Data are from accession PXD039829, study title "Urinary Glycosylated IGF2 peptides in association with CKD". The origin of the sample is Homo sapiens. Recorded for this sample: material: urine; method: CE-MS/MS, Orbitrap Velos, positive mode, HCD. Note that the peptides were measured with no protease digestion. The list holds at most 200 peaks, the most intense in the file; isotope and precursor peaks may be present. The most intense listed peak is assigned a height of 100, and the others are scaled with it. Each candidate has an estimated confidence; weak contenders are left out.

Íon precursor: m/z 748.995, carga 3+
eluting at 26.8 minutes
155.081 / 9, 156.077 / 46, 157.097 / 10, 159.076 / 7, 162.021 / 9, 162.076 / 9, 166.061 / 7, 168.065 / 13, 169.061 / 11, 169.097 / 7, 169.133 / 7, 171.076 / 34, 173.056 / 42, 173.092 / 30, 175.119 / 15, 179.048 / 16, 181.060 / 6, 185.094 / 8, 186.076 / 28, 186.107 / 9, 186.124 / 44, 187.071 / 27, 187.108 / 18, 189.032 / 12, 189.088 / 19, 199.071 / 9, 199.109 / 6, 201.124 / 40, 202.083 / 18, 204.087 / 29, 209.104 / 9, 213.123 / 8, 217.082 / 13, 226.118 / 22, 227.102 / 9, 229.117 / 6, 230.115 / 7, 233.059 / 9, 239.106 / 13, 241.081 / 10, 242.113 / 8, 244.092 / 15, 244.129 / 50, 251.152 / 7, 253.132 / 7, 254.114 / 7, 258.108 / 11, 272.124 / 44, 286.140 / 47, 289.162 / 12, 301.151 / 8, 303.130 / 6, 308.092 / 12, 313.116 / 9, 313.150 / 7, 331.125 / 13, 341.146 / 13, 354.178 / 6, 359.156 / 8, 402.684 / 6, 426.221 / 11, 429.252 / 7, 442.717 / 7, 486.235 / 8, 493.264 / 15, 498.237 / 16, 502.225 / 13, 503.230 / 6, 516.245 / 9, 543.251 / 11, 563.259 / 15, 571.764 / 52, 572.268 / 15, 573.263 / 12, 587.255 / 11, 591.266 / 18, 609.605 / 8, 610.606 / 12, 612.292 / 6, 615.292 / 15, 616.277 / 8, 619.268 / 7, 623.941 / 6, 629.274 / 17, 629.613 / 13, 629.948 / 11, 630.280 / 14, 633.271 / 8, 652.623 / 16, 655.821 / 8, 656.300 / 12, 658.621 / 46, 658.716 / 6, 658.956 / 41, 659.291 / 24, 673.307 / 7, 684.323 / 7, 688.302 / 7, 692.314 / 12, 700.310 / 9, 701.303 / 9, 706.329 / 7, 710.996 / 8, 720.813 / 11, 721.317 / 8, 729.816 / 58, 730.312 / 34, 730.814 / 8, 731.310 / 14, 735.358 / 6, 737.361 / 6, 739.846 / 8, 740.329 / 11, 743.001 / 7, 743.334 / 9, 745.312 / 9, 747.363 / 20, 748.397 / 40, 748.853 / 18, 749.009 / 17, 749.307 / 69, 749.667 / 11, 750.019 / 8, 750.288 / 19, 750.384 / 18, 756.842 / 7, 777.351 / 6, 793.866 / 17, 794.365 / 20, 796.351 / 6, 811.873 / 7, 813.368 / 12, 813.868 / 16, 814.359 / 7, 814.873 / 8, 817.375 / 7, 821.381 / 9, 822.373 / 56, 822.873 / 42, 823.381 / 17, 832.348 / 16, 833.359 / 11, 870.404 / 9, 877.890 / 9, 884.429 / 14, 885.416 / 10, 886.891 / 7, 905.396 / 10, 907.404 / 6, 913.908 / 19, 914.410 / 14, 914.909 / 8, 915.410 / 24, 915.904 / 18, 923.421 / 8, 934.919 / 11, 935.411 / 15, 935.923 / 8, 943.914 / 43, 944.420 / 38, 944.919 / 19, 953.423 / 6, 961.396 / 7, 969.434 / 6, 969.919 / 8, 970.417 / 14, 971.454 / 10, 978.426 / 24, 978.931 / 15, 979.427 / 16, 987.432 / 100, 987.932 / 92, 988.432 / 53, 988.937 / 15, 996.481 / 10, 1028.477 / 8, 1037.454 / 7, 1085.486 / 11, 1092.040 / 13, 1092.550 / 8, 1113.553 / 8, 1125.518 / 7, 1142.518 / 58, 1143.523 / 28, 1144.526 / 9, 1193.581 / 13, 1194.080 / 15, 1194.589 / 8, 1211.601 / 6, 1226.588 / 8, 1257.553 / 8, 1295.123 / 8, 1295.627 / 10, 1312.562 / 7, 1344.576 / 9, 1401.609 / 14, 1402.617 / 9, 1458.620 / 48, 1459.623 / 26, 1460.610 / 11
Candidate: DGVSGGEGKGGSDGGGSHRKEGEE
Confidence: 0.99
Organism: Homo sapiens
Identified fragments: 591.266 [y5], 747.363 [y6], 884.429 [y7], 442.717 [y7++], 971.454 [y8], 486.235 [y8++], 1028.477 [y9], 543.251 [y10++], 1142.518 [y11], 571.764 [y11++], 1257.553 [y12], 629.274 [y12++], 1344.576 [y13], 1401.609 [y14], 701.303 [y14++], 1458.620 [y15], 729.816 [y15++], 793.866 [y16++], 822.373 [y17++], 886.891 [y18++], 915.410 [y19++], 943.914 [y20++], 987.432 [y21++], 658.621 [y21+++], 173.056 [b2], 272.124 [b3], 359.156 [b4], 720.813 [y15-H2O++], 813.368 [y17-H2O++], 877.890 [y18-H2O++], 934.919 [y20-H2O++], 935.411 [y20-NH3++], 978.426 [y21-H2O++], 254.114 [b3-H2O], 341.146 [b4-H2O], 970.417 [b12-H2O], 244.129 [a3], 157.097 [int GV], 159.076 [int GE-CO], 169.061 [int GE-H2O], 169.097 [int VS-H2O], 186.124 [int GK], 187.071 [int GE], 187.108 [int VS], 202.083 [int SGG], 244.092 [int GGE], 301.151 [int GVSG], 331.125 [int SGGE], 572.268 [y11++ M+1], 658.956 [y21+++ M+1], 659.291 [y21+++ M+2], 721.317 [y15-H2O++ M+1], 730.312 [y15++ M+1], 730.814 [y15++ M+2], 794.365 [y16++ M+1], 813.868 [y17-H2O++ M+1], 822.873 [y17++ M+1], 823.381 [y17++ M+2], 915.904 [y19++ M+1], 944.420 [y20++ M+1], 944.919 [y20++ M+2], 978.931 [y21-H2O++ M+1], 979.427 [y21-H2O++ M+2], 987.932 [y21++ M+1], 988.432 [y21++ M+2], 988.937 [y21++ M+3], 1143.523 [y11 M+1], 1144.526 [y11 M+2], 1402.617 [y14 M+1], 1459.623 [y15 M+1]